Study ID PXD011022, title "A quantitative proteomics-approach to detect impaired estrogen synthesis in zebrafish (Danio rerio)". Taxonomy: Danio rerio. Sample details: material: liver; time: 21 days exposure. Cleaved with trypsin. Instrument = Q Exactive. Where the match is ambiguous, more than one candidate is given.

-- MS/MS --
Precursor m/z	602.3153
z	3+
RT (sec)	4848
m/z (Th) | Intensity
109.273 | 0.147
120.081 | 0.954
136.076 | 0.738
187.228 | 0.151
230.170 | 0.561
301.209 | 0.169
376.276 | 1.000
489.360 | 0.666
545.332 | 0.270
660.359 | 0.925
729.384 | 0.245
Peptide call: (tmt)-AMLDC(cam)ADFYIK(tmt)
Conf.: 0.99
Lower-ranked matches: -
Precursor mass error: -3.6 ppm | Cleavages seen: 5 of 10 | From protein: Formimidoyltransferase-cyclodeaminase (ftcd, A0A8M1PIL2) | Position in protein: 277-287 | Species: Danio rerio | Neutral mass: 1803.924 Da
Fragment matches: 376.276 y1 +K(tmt); 489.360 y2 +I; 301.209 b1 +(tmt)-A; 545.332 b3 +ML; 660.359 b4 +D; 120.081 Imm-F; 136.076 Imm-Y; 230.170 tag ion